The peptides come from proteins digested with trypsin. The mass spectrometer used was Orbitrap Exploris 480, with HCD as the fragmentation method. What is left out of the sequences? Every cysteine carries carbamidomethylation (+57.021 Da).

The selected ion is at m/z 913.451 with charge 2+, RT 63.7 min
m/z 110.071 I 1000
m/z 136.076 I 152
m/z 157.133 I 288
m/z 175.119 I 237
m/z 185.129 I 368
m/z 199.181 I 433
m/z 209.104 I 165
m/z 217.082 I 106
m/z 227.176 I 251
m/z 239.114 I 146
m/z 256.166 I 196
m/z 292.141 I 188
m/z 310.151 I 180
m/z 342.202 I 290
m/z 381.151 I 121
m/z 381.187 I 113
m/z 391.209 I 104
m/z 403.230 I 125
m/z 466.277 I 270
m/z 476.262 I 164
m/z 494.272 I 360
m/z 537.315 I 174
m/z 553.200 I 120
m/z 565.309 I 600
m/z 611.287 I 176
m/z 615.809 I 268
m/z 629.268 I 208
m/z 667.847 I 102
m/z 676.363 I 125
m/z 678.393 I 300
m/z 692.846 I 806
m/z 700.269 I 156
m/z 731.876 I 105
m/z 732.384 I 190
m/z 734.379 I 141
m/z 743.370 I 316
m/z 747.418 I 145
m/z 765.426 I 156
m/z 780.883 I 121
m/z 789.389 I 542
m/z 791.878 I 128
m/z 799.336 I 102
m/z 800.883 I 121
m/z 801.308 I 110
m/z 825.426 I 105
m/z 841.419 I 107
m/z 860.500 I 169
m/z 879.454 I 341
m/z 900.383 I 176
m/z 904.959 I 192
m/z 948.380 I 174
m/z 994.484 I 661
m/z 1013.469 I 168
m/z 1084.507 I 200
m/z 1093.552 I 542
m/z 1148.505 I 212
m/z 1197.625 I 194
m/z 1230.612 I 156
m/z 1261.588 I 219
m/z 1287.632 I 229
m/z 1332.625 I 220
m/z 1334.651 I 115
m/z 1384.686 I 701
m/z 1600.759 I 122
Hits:
1. ALATHALSIFGDHQDVM: 0.99
Theoretical neutral mass: 1824.8829 Da
Explained intensity: 45%
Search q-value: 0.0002
Protein match: Pyruvate:ferredoxin oxidoreductase (nifJ, A0A857DJY3)
Protein positions: 115-131
Species: Dehalobacter restrictus
Neutral mass: 1824.887 Da
Order not fixed by the main ion series: A1-L2, T4-H5, F10-D12, V16-M17
Labelled peaks:
m/z 110.071 I 1000 = immonium H
m/z 136.076 I 152 = unknown
m/z 157.133 I 288 = a2
m/z 175.119 I 237 = unknown
m/z 185.129 I 368 = b2
m/z 199.181 I 433 = unknown
m/z 209.104 I 165 = unknown
m/z 217.082 I 106 = unknown
m/z 227.176 I 251 = unknown
m/z 239.114 I 146 = unknown
m/z 256.166 I 196 = b3
m/z 292.141 I 188 = int(ATH-H2O)
m/z 310.151 I 180 = int(ATH)
m/z 342.202 I 290 = unknown
m/z 381.151 I 121 = int(DHQ)
m/z 381.187 I 113 = int(ATHA)
m/z 391.209 I 104 = unknown
m/z 403.230 I 125 = unknown
m/z 466.277 I 270 = a5
m/z 476.262 I 164 = b5-H2O
m/z 494.272 I 360 = b5
m/z 537.315 I 174 = a6
m/z 553.200 I 120 = unknown
m/z 565.309 I 600 = b6
m/z 611.287 I 176 = unknown
m/z 615.809 I 268 = unknown
m/z 629.268 I 208 = y5
m/z 667.847 I 102 = b13^2
m/z 676.363 I 125 = unknown
m/z 678.393 I 300 = b7
m/z 692.846 I 806 = unknown
m/z 700.269 I 156 = unknown
m/z 731.876 I 105 = b14^2
m/z 732.384 I 190 = unknown
m/z 734.379 I 141 = unknown
m/z 743.370 I 316 = unknown
m/z 747.418 I 145 = b8-H2O
m/z 765.426 I 156 = b8
m/z 780.883 I 121 = b15-NH3^2
m/z 789.389 I 542 = b15^2
m/z 791.878 I 128 = unknown
m/z 799.336 I 102 = unknown
m/z 800.883 I 121 = unknown
m/z 801.308 I 110 = unknown
m/z 825.426 I 105 = unknown
m/z 841.419 I 107 = unknown
m/z 860.500 I 169 = b9-H2O
m/z 879.454 I 341 = unknown
m/z 900.383 I 176 = unknown
m/z 904.959 I 192 = unknown
m/z 948.380 I 174 = y8
m/z 994.484 I 661 = unknown
m/z 1013.469 I 168 = unknown
m/z 1084.507 I 200 = unknown
m/z 1093.552 I 542 = unknown
m/z 1148.505 I 212 = y10
m/z 1197.625 I 194 = b12
m/z 1230.612 I 156 = unknown
m/z 1261.588 I 219 = y11
m/z 1287.632 I 229 = unknown
m/z 1332.625 I 220 = y12
m/z 1334.651 I 115 = unknown
m/z 1384.686 I 701 = unknown
m/z 1600.759 I 122 = unknown